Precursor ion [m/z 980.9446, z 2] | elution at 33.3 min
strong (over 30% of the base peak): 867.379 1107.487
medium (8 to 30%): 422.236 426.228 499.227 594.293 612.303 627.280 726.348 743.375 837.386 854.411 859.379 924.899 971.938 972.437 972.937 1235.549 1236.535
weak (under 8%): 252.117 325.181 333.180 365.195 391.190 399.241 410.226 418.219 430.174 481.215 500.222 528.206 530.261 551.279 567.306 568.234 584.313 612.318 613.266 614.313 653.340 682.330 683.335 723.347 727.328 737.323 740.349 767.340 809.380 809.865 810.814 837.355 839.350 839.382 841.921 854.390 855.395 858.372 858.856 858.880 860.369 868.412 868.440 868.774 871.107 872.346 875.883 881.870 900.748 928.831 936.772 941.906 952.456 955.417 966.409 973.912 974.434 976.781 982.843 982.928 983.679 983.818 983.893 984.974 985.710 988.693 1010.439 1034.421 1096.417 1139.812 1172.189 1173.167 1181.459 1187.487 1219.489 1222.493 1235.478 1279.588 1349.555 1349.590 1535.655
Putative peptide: LNPTWNQPDQDTEAGFK
Est. probability: 0.99
Other contenders: none
PTMs: none | Error: -11.0 ppm | Share of listed intensity explained: 54% | Bond coverage: 10 of 16 | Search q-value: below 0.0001 | Residues whose order the peaks leave open: L1-N2, D9-Q10, D11-T12, A14-K17
Marked peaks: 867.379: y15^2+, 1107.487: y10, 972.937: prec-17^2+ isotope, 972.437: prec-17^2+, 627.280: internal PTWNQ, 426.228: b4, 422.236: y4, 726.348: b6, 854.411: b7, 594.293: b5-18, 1235.549: y11, 499.227: internal NPTW, 859.379: y15-17^2+ isotope, 837.386: b7-17, 971.938: prec-18^2+, 1349.590: y12, 612.318: b5, 767.340: y7, 858.880: y15-17^2+, 809.865: y14-18^2+, 551.279: y5, 1535.655: y13, 325.181: b3, 1010.439: y9, 584.313: a5, 858.372: y15-18^2+

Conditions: Sample details: organism: Macaca fascicularis; material: sperm. enzyme=trypsin. Recorded on timsTOF Pro.